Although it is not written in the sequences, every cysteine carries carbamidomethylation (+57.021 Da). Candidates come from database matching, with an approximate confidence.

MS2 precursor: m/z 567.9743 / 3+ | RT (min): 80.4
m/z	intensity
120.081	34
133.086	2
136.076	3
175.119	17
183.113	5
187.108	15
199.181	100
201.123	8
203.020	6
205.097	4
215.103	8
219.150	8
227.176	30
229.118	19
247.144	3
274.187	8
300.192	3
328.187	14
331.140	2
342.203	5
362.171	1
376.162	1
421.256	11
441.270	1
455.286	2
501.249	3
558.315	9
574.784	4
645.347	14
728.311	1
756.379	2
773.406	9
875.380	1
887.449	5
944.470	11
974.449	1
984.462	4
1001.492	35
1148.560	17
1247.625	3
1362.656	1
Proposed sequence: LILDVFGGNQSHFVR
Chance of being right: 0.99
PTMs: none; Theoretical neutral mass: 1700.8998 Da; Error: +0.7 ppm; Intensity explained: 95%; Backbone bonds with an ion: 13 of 14; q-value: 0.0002; Neutral mass: 1700.901 Da; Order not fixed by the main ion series: none
Assigned peaks: 175.12 y1 +R | 274.19 y2 +V | 421.26 y3 +F | 558.32 y4 +H | 645.35 y5 +S | 773.41 y6 +Q | 887.45 y7 +N | 944.47 y8 +G | 1001.49 y9 +G | 501.25 y9(2+) | 1148.56 y10 +F | 574.78 y10(2+) | 1247.63 y11 +V | 1362.66 y12 +D | 227.18 b2 +LI | 455.29 b4 +LD | 756.38 y6-NH3 | 984.46 y9-NH3 | 199.18 a2 | 187.11 int. DV-CO | 201.12 int. LD-CO | 205.10 int. FG | 215.10 int. DV | 219.15 int. VF-CO | 229.12 int. LD | 247.14 int. VF | 328.19 int. LDV | 342.20 int. ILD | 362.17 int. DVF | 376.16 int. FGGN | 441.27 int. ILDV | 120.08 immonium F

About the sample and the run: The digesting enzyme was trypsin. The mass spectrometer was Q Exactive.